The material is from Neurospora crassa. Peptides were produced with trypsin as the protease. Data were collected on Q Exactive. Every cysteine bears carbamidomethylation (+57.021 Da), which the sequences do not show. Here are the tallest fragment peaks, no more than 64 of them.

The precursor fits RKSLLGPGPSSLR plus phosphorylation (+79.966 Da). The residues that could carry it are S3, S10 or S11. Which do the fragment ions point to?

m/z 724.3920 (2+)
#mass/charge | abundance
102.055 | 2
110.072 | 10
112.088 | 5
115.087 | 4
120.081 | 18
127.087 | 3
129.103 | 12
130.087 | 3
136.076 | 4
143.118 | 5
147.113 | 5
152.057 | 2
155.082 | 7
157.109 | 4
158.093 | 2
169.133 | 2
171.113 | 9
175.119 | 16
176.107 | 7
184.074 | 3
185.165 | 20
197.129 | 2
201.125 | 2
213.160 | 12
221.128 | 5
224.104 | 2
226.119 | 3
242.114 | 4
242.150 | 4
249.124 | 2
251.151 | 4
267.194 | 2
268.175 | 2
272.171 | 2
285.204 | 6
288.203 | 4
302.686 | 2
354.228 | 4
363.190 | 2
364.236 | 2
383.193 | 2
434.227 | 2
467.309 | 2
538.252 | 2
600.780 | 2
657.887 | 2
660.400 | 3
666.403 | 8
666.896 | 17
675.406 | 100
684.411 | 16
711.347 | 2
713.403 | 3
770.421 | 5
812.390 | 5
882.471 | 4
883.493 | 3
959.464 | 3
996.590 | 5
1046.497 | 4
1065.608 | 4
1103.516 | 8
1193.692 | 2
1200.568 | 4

The site is S3, that is, RKS[Phospho]LLGPGPSSLR. It is S3, and not S10, that fits y8+ at 770.421, y9+ at 883.493 and y10+ at 996.590. Take y8+ at 770.421, y9+ at 883.493 and y10+ at 996.590: this evidence fits S3 and not S11.

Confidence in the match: 0.99
Assignments:
175.119  y1+
288.203  y2+
713.403  y7+
770.421  y8+
883.493  y9+
996.590  y10+
285.204  b2+
157.109  y1-H2O+
158.093  y1-NH3+
1065.608  y11-H3PO4+
1193.692  y12-H3PO4+
267.194  b2-H2O+
268.175  b2-NH3+
354.228  b3-H3PO4+
467.309  b4-H3PO4+
675.406  prec-H3PO4++
224.104  int. GPS-H2O
242.114  int. GPS
112.088  imm R-NH3